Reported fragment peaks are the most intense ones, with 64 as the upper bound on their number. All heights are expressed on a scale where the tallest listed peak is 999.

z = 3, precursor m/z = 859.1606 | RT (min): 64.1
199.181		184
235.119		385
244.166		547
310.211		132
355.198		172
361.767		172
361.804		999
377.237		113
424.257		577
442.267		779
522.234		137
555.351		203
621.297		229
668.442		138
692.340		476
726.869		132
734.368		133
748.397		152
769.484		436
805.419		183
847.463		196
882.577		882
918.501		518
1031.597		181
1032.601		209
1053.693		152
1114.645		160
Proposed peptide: IIPHTGEVAITYNNGILTIIPTPK
Confidence: 90%
Alternative assignments: none in contention
Modifications: none
Calculated monoisotopic mass: 2574.4421 Da
Cleavages seen: 10 of 23
Observed mass: 2574.460 Da
Order not fixed by the main ion series: I1-E7, T11-I16, P21-T22, P23-K24
What each peak is:
199.181	a2
235.119	PH internal
244.166	y2
424.257	y4-H2O
442.267	y4
522.234	PHTGE internal
555.351	y5
621.297	PHTGEV internal
668.442	y6
748.397	b7
769.484	y7
847.463	b8
882.577	y8
918.501	b9
1031.597	b10
1032.601	b10 iso1
1114.645	b11-H2O

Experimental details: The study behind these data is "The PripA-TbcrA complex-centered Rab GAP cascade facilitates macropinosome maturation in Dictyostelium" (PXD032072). Organism of origin: Dictyostelium discoideum. The protein sample was treated with trypsin for digestion. Mass spectrometer: Q Exactive. Fragmentation method: HCD.